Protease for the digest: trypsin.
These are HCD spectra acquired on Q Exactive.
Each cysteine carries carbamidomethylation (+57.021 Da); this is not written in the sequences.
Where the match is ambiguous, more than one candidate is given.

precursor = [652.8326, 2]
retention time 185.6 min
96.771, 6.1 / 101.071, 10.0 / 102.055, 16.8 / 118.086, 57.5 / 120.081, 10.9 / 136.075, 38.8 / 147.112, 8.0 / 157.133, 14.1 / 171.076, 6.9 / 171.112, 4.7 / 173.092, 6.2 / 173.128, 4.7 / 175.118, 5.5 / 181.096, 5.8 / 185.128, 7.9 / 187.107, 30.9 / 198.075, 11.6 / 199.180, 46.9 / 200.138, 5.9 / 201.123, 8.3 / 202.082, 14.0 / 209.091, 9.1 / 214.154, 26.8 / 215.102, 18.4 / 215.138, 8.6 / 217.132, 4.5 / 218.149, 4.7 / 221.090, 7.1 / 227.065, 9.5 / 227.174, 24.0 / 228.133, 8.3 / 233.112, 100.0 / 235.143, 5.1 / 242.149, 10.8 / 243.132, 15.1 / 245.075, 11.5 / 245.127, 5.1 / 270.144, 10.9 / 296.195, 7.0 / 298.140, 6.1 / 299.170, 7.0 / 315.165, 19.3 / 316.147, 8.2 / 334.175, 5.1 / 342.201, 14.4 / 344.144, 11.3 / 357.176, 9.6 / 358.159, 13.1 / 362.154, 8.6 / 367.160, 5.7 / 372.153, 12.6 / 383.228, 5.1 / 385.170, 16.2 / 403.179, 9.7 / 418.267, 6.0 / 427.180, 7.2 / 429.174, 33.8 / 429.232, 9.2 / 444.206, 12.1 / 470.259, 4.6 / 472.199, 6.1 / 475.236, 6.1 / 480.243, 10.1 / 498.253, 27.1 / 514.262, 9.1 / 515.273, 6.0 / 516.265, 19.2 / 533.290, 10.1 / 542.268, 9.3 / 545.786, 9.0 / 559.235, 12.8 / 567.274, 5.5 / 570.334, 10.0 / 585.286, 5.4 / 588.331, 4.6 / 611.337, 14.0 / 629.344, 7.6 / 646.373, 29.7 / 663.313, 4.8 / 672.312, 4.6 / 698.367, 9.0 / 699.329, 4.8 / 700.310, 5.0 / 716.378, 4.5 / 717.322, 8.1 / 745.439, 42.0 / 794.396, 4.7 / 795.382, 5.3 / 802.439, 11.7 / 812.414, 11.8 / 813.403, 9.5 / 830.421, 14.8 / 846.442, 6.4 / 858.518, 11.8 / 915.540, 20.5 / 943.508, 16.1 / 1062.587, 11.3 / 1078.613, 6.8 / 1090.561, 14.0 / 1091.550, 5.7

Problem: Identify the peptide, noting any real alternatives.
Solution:
#1 LIDSSISNLEDV, 0.99

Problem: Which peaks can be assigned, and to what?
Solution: 102.055 immonium E, 118.086 y1, 199.180 a2, 215.102 y2-18, 227.174 b2, 233.112 y2, 298.140 internal IDS-18, 315.165 internal ISN, 316.147 internal IDS, 342.201 b3, 344.144 y3-18, 357.176 internal NLE, 358.159 internal LED, 362.154 y3, 403.179 internal IDSS, 429.232 b4, 444.206 internal SNLE, 472.199 internal NLED, 475.236 y4, 498.253 b5-18, 516.265 b5, 611.337 b6-18, 629.344 b6, 698.367 b7-18, 716.378 b7, 812.414 b8-18, 813.403 b8-17, 830.421 b8, 943.508 b9

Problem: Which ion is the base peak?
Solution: m/z 233.112 corresponds to y2, i.e. the last 2 residues (DV), charge 1+.